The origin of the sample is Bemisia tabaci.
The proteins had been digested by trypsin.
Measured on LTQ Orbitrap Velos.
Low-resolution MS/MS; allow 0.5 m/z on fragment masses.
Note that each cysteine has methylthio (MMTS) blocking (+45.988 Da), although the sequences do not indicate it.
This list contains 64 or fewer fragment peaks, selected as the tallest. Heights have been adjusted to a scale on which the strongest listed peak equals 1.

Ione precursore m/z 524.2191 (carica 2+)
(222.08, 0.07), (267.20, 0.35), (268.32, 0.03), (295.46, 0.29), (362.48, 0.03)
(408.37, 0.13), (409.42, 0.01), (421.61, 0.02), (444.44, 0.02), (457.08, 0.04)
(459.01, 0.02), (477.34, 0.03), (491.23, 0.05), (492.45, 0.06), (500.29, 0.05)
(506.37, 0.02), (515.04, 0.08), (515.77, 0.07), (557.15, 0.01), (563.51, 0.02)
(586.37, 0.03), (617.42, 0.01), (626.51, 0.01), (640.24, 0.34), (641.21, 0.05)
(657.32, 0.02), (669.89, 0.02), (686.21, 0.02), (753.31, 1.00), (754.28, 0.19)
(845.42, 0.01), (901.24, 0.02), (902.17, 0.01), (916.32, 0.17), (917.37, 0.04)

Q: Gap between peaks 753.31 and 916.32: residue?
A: Observed 163.01, residue mass 163.06, matched to tyrosine (Y).

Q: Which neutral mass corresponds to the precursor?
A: First m/z − 1.00728, then × 2: 1046.424 Da.

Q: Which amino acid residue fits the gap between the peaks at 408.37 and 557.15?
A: The peaks are 148.78 apart, matching cysteine (C) with methylthio (MMTS) blocking with residue mass 149.00.

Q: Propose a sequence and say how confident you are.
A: MYLCESQK
P(correct): 0.99

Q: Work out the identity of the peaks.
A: y(6) (753.31), a(2) (267.20), y(5) (640.24), y(6) M+1 (754.28), y(7) (916.32), b(3) (408.37), y(5) M+1 (641.21), y(4) (491.23), y(7) M+1 (917.37), b(5) (686.21), b(7) (901.24), b(3) M+1 (409.42), b(7) M+1 (902.17), b(4) (557.15)

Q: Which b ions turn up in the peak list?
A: b3, b4, b5 and b7.

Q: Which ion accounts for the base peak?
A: It is y(6) at m/z 753.31: the last 6 residues (LCESQK), charge 1+.

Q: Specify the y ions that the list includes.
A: y4, y5, y6 and y7.